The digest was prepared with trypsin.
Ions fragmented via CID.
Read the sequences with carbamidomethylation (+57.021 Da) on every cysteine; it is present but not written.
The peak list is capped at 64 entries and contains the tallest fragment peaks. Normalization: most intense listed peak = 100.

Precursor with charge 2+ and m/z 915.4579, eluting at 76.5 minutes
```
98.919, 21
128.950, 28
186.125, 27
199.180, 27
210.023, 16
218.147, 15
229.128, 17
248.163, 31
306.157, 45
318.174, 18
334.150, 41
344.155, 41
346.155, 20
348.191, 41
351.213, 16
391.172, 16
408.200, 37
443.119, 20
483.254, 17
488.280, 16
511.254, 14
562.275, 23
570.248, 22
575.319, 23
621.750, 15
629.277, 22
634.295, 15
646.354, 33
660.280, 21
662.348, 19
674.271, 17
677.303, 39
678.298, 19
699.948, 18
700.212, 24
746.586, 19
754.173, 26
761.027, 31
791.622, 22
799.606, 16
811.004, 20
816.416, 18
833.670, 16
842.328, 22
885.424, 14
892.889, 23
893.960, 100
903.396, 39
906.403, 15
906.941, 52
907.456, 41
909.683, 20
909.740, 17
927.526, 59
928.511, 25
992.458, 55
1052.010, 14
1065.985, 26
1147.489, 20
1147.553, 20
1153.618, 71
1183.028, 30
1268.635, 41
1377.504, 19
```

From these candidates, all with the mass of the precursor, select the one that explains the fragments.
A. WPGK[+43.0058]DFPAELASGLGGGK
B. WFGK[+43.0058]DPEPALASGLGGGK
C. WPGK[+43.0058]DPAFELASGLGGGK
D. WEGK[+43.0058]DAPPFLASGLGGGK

Option B, WFGK[+43.0058]DPEPALASGLGGGK. Matches among the b and y ions: 4 for A, 12 for B, 4 for C and 4 for D.

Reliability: 85%
Annotation: y(13) = 1153.618 | y(11) = 927.526 | p-NH3++ = 906.941 | a(2) = 306.157 | y(14) = 1268.635 | b(2) = 334.150 | internal-GK[+43.0058]D = 344.155 | b(7) = 903.396 | b(5) = 677.303 | y(8) = 646.354 | y(2)-H2O = 186.125 | y(7) = 575.319 | b(4) = 562.275 | b(5)-NH3 = 660.280 | y(4) = 318.174 | y(6) = 488.280 | b(3) = 391.172